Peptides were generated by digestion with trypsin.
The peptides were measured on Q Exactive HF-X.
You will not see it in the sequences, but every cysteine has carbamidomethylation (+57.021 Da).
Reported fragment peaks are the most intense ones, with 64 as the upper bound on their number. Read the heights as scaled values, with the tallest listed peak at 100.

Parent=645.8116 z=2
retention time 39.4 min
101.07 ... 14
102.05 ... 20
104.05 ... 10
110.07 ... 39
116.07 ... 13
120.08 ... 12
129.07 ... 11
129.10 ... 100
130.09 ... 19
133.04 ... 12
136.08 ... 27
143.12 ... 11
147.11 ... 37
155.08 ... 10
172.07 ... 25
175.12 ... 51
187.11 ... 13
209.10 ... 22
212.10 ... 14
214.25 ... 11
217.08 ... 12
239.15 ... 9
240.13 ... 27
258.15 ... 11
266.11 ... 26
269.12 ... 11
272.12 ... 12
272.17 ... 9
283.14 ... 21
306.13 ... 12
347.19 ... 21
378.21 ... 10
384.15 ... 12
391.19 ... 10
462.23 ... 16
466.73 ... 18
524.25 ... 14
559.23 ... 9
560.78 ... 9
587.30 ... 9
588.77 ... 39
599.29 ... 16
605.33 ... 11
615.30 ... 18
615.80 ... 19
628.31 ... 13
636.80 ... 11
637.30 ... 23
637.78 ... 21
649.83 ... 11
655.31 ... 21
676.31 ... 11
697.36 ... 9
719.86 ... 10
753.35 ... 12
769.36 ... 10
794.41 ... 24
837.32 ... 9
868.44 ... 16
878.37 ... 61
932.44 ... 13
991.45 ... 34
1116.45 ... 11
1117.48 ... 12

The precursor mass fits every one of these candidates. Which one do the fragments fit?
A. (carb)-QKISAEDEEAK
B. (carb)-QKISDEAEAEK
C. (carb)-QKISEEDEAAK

(carb)-QKISDEAEAEK, choice B. The b and y ion matches total 5 for A, 7 for B and 4 for C.

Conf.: probable
Peak assignments: 101.07 [Imm-Q]; 102.05 [Imm-E]; 129.10 [y1-18]; 130.09 [y1-17]; 147.11 [y1]; 172.07 [b1]; 258.15 [y2-18]; 272.12 [internal AEA]; 272.17 [a2]; 283.14 [b2-17]; 347.19 [y3]; 615.30 [b5]; 636.80 [precursor-18^2]; 637.30 [precursor-17^2]; 676.31 [y6]; 878.37 [y8]; 991.45 [y9]